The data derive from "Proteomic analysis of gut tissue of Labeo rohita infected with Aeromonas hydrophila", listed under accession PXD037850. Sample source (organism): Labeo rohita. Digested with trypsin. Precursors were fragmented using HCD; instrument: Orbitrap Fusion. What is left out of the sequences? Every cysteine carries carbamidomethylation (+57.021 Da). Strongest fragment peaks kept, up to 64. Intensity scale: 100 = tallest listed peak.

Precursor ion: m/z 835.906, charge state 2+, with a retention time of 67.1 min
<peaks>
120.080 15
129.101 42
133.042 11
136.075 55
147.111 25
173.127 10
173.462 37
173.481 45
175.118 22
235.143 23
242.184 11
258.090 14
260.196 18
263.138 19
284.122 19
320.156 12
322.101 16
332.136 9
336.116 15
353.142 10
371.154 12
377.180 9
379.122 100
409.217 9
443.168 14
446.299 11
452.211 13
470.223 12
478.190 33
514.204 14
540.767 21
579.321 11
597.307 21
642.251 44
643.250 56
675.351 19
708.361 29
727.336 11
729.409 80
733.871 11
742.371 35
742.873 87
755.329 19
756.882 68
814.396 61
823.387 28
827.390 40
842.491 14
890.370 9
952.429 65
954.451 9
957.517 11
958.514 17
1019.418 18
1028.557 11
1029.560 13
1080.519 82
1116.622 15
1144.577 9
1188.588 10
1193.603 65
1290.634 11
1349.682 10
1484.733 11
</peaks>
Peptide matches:
* [Carbamyl]-DYGVLKEDEGIAYR | 0.80
Neutral mass: 1669.797 Da
What each peak is:
136.075	immonium Y
175.118	y_1
242.184	LK internal
320.156	YGV internal
322.101	b_2
379.122	b_3
409.217	y_3
478.190	b_4
540.767	y_9++
579.321	y_5
597.307	y_10++
675.351	y_12++
708.361	y_6
756.882	y_13++
823.387	y_7
827.390	precursor-NH3++
952.429	y_8
1080.519	y_9
1193.603	y_10